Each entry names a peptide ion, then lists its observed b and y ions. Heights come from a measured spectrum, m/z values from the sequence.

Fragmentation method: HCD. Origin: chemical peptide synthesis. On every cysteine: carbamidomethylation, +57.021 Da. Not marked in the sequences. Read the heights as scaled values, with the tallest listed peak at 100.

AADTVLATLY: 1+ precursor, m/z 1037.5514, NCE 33
143.0815   11.77 [b2+]
182.0812   3.34 [y1+]
258.1085   30.83 [b3+]
295.1652   11.36 [y2+]
359.1561   77.49 [b4+]
458.2245   100.00 [b5+]
467.2500   1.29 [y4+]
571.3086   59.23 [b6+]
580.3341   2.10 [y5+]
642.3457   15.00 [b7+]
743.3934   6.63 [b8+]
856.4775   0.72 [b9+]

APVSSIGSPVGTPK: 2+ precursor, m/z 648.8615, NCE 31
147.1128   65.28 [y1+]
169.0972   98.00 [b2+]
244.1656   100.00 [y2+]
268.1656   46.09 [b3+]
345.2133   7.15 [y3+]
355.1976   49.80 [b4+]
402.2347   23.83 [y4+]
442.2296   16.56 [b5+]
515.2824   8.97 [y11++]
555.3137   7.43 [b6+]
564.8166   7.12 [y12++]
598.3559   25.66 [y6+]
612.3351   6.95 [b7+]
613.3430   47.05 [y13++]
685.3879   17.65 [y7+]
742.4094   92.48 [y8+]
855.4935   33.91 [y9+]
942.5255   35.57 [y10+]
1029.5575   98.10 [y11+]
1128.6259   35.60 [y12+]

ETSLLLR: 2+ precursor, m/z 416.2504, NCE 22
175.1190   18.52 [y1+]
231.0975   7.54 [b2+]
257.6892   3.40 [y4++]
288.2030   62.45 [y2+]
301.2052   9.17 [y5++]
318.1296   0.97 [b3+]
351.7291   2.12 [y6++]
401.2871   100.00 [y3+]
431.2137   0.43 [b4+]
514.3712   17.79 [y4+]
544.2977   0.27 [b5+]
601.4032   44.38 [y5+]
702.4509   3.03 [y6+]

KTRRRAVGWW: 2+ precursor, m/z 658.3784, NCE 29
205.0972   100.00 [y1+]
349.7303   9.63 [b5++]
385.2488   7.85 [b6++]
386.2510   22.51 [b3+]
463.2938   15.74 [b8++]
542.3521   29.80 [b4+]
543.8070   50.18 [y8++]
556.3334   68.15 [b9++]
594.3309   16.86 [y9++]
774.4045   28.87 [y6+]
930.5057   16.96 [y7+]

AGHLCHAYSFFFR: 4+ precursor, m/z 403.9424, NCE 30
175.1190   54.30 [y1+]
235.1315   5.45 [y3++]
266.1248   9.47 [b3+]
322.1874   100.00 [y2+]
338.6528   33.57 [b6++]
374.1714   46.00 [b7++]
379.2088   2.35 [b4+]
455.7031   20.47 [b8++]
469.2558   62.01 [y3+]
499.2191   18.82 [b9++]
539.2395   5.51 [b5+]
616.3242   1.70 [y4+]
676.2984   11.86 [b6+]
747.3355   14.42 [b7+]
997.4308   1.57 [b9+]

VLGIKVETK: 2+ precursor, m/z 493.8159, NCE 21
147.1128   18.38 [y1+]
213.1598   45.24 [b2+]
248.1605   90.33 [y2+]
387.7396   47.12 [y7++]
444.2816   46.12 [y8++]
604.3665   13.29 [y5+]
739.4713   88.23 [b7+]
774.4720   100.00 [y7+]
840.5189   10.48 [b8+]